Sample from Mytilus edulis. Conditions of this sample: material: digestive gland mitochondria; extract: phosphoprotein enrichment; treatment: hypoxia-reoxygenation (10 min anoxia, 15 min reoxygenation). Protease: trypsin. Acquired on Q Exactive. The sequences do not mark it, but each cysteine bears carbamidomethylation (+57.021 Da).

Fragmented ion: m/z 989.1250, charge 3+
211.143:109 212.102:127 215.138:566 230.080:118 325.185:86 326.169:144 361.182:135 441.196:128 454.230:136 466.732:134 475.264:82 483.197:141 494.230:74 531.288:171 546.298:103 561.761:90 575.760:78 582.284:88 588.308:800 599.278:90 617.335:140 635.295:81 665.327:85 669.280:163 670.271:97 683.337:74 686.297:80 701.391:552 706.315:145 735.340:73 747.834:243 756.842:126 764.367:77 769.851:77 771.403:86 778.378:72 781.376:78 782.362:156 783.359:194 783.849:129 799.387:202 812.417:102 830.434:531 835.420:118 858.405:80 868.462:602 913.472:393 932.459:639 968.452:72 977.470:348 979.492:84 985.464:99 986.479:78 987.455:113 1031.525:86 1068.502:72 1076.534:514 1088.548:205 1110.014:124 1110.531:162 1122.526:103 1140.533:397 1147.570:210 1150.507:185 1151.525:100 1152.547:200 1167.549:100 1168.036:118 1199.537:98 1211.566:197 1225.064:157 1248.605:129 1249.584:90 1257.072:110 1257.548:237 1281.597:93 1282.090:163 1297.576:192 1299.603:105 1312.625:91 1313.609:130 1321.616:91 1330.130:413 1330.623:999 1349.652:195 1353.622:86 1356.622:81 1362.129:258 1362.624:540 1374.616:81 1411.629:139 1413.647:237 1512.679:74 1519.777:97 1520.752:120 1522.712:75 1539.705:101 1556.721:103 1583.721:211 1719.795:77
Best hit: EIPLDDNFREYFNTAYM(+15.99)ELGGLGER
Confidence: almost certain
PTMs: oxidation on M17
Calculated mass: 2964.3600 Da
Precursor error: -2.3 ppm
Share of listed intensity explained: 48%
Observed mass: 2964.353 Da
Residues the ladder does not order: E1-I2, L4-D5, D6-F12, G21-L22, G23-R25
Explained peaks: 361.18 is y3; 531.29 is y5; 588.31 is y6; 701.39 is y7; 830.43 is y8; 977.47 is y9; 1140.53 is y10; 1211.57 is y11; 1312.63 is y12; 1199.54 is y20++; 1313.61 is y22++; 1362.13 is y23++; 1539.71 is b12; 812.42 is y8-H2O; 913.47 is y9-CH4SO; 1076.53 is y10-CH4SO; 1122.53 is y10-H2O; 561.76 is y10-H2O++; 1147.57 is y11-CH4SO; 1556.72 is y14-NH3; 1281.60 is y22-CH4SO++; 1330.13 is y23-CH4SO++; 1353.62 is y23-NH3++; 1374.62 is b11-H2O; 215.14 is a2; 326.17 is internal-PLD; 441.20 is internal-PLDD; 1282.09 is y22-CH4SO++ iso1; 1330.62 is y23-CH4SO++ iso1; 1362.62 is y23++ iso1